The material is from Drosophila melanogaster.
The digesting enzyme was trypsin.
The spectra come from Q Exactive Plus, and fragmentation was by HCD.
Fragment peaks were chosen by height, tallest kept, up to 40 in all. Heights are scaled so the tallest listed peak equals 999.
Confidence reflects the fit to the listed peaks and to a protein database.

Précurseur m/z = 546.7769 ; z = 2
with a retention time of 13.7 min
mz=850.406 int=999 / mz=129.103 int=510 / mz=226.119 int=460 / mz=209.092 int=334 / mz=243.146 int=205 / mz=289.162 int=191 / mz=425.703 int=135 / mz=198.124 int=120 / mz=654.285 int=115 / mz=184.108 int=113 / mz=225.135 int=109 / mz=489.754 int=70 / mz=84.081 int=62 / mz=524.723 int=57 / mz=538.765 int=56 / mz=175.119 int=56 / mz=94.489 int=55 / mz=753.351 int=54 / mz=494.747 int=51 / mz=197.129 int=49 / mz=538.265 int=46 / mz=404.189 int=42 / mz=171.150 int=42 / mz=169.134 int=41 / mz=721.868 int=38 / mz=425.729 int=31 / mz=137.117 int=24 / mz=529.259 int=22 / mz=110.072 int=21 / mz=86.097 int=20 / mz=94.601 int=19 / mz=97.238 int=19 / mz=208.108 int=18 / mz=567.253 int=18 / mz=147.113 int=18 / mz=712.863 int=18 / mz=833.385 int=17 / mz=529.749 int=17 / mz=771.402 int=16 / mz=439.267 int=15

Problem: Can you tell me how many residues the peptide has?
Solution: Peptide length = 10 residues.

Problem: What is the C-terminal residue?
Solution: It is arginine (R).

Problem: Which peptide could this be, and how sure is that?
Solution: NKPVSYN[Deamidated]GGR (99%)

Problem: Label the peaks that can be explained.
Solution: 175.12 is y1+; 289.16 is y3+; 404.19 is y4+; 567.25 is y5+; 654.29 is y6+; 753.35 is y7+; 850.41 is y8+; 425.70 is y8++; 489.75 is y9++; 243.15 is b2+; 439.27 is b4+; 833.39 is y8-NH3+; 225.14 is b2-H2O+; 226.12 is b2-NH3+; 538.27 is precursor-NH3++; 169.13 is int(PV-CO); 197.13 is int(PV); 84.08 is Imm-K-NH3; 538.77 is precursor-NH3++ iso1

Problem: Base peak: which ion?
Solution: m/z 850.406, ion y8+, the last 8 residues (PVSYNGGR), charge 1+.

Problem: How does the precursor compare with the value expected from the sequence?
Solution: The mass error is +3.0 ppm, as the calculated m/z is 546.7753.

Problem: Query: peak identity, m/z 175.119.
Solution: mz=175.119; ion=y1+; description=the last residue (R), charge 1+